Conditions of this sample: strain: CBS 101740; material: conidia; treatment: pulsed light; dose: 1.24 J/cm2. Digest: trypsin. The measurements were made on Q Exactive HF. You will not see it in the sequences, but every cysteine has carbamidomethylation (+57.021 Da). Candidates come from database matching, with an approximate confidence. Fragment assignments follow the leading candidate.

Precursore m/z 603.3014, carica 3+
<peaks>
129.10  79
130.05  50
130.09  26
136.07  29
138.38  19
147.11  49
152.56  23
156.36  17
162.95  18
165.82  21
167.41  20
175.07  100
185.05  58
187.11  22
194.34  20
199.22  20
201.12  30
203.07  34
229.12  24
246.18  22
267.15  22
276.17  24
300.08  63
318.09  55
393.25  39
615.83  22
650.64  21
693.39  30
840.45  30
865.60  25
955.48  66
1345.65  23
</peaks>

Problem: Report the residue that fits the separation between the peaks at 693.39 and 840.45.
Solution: Delta = 147.06; match: phenylalanine (F) (residue mass 147.07).

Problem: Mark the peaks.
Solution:
147.11 y(1) +K
246.18 y(2) +V
393.25 y(3) +F
693.39 y(6) +SNV
840.45 y(7) +F
955.48 y(8) +D
615.83 y(10)++ +FK
203.07 b(2) +DS
318.09 b(3) +D
129.10 y(1)-H2O
130.09 y(1)-NH3
185.05 b(2)-H2O
300.08 b(3)-H2O
175.07 a(2)
201.12 int(DL-CO)
229.12 int(DL)
276.17 int(FK)

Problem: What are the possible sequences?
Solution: DSDLFFKDFSNVFVK - 0.99